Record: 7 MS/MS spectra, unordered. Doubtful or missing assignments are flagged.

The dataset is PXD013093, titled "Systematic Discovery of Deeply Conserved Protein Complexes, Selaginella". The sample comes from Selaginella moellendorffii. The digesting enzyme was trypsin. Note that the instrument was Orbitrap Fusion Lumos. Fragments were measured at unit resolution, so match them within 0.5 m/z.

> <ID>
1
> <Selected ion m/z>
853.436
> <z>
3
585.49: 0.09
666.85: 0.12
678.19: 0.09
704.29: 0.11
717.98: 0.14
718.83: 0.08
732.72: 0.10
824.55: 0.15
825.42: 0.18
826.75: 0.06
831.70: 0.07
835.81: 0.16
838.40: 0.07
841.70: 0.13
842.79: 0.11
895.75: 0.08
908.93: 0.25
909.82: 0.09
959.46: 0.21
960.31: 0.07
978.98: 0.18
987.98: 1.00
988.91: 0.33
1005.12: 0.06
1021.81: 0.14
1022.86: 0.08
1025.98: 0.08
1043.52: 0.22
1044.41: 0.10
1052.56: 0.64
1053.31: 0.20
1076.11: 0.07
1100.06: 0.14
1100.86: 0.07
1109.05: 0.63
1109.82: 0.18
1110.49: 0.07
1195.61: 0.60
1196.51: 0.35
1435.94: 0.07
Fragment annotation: 987.98 y18^2 | 1109.05 y20^2 | 908.93 y16^2 | 959.46 y17^2 | 824.55 b9-H2O | 1100.06 y20-NH3^2 or y20-H2O^2 | 585.49 b6 | 1110.49 y9 | 1435.94 y12
Match: GDAVLEGTVPALPVEDFDETKLDK
Probability: 80%
Precursor neutral mass: 2557.286 Da

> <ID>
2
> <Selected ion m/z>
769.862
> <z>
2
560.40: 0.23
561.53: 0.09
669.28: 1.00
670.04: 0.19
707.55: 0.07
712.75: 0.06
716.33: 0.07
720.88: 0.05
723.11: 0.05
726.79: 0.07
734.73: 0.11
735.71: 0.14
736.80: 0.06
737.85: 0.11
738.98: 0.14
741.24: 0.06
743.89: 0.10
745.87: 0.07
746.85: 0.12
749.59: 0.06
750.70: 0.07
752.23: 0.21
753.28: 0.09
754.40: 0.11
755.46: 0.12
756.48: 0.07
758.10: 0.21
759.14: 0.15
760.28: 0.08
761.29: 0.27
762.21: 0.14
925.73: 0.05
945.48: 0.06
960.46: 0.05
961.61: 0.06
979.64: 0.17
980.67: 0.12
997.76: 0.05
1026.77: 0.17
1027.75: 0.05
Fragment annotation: 669.28 y13^2 | 560.40 y5 | 1026.77 y9 | 979.64 b10 | 980.67 b10 M+1 | 561.53 y5 M+1 | 707.55 y6 | 961.61 b10-H2O | 925.73 y8 | 1027.75 y9 M+1
Match: DSPGGVTM[+15.9949]AFPTSQK
Probability: 85%
Modified residues: oxidation on M8
Precursor neutral mass: 1537.709 Da

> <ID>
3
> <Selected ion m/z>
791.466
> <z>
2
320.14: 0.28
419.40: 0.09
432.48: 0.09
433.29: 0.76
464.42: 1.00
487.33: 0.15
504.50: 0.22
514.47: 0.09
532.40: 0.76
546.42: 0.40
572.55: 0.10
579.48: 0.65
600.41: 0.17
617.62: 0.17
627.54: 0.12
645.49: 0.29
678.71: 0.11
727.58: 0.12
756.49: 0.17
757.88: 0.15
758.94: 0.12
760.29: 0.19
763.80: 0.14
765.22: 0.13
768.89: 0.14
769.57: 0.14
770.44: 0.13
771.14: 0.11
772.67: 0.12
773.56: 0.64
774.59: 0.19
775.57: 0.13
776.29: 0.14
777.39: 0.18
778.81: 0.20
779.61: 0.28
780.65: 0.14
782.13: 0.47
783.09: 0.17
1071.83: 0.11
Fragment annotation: none made
Match: not identified
Precursor neutral mass: 1580.917 Da

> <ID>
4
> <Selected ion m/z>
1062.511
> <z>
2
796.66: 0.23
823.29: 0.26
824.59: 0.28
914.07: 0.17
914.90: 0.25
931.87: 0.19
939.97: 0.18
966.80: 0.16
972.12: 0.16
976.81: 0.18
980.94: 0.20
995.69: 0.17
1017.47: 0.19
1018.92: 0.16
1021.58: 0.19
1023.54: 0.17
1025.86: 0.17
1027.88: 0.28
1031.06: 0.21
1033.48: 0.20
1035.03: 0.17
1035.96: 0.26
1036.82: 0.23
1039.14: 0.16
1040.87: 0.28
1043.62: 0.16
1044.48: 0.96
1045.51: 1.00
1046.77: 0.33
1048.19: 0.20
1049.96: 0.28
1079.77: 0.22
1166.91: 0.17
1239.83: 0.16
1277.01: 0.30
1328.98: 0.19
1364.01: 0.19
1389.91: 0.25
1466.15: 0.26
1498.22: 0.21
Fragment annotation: 1046.77 y9 | 1389.91 y12
Match: VEEVDYIDDGLEMLQSLR
Probability: 60%
Precursor neutral mass: 2123.007 Da

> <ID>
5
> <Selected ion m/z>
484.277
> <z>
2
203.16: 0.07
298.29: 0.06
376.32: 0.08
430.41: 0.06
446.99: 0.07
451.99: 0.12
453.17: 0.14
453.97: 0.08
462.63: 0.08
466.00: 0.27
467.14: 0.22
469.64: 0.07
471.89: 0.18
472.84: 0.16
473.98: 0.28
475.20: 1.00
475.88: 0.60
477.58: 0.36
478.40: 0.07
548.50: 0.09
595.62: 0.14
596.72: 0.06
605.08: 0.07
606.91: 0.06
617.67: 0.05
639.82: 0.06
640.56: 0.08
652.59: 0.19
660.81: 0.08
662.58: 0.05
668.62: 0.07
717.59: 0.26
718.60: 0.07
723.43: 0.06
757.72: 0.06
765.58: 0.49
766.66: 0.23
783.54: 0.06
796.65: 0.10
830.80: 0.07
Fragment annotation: 475.20 parent-H2O^2 | 765.58 y6 | 766.66 y6 M+1 | 652.59 y5 | 376.32 y3 | 203.16 b2 | 298.29 b3-H2O
Match: TTLYLTQK
Probability: 25%
Precursor neutral mass: 966.539 Da

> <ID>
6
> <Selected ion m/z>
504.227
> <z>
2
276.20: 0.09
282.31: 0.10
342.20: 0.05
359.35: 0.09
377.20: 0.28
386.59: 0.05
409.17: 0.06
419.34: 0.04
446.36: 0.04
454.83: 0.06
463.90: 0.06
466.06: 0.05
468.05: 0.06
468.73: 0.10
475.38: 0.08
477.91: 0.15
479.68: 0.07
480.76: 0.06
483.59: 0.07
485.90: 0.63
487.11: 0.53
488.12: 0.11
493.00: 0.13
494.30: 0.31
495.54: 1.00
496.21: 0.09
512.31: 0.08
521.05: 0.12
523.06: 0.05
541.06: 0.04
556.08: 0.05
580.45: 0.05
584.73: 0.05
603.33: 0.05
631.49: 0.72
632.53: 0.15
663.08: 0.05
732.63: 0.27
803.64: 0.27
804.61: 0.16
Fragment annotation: 495.54 parent-H2O^2 | 631.49 y6 | 377.20 b4 | 803.64 y8 | 732.63 y7 | 804.61 y8 M+1 | 632.53 y6 M+1 | 359.35 b4-H2O | 496.21 parent-NH3^2 | 276.20 b3 | 419.34 y4 | 446.36 a5
Match: GM[+15.9949]ATPDANSK
Probability: 75%
Precursor neutral mass: 1006.439 Da

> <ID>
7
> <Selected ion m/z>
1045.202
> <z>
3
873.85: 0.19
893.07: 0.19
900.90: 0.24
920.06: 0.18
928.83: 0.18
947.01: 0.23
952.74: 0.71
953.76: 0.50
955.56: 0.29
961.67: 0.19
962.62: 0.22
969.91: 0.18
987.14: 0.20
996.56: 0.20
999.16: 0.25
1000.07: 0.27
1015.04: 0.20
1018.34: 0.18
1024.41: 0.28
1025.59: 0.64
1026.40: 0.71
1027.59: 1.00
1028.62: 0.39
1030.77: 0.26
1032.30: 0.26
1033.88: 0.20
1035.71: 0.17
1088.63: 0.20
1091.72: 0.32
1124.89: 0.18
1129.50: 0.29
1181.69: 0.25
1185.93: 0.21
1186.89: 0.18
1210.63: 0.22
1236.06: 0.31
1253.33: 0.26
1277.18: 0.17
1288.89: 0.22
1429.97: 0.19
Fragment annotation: none made
Match: no peptide assigned
Precursor neutral mass: 3132.584 Da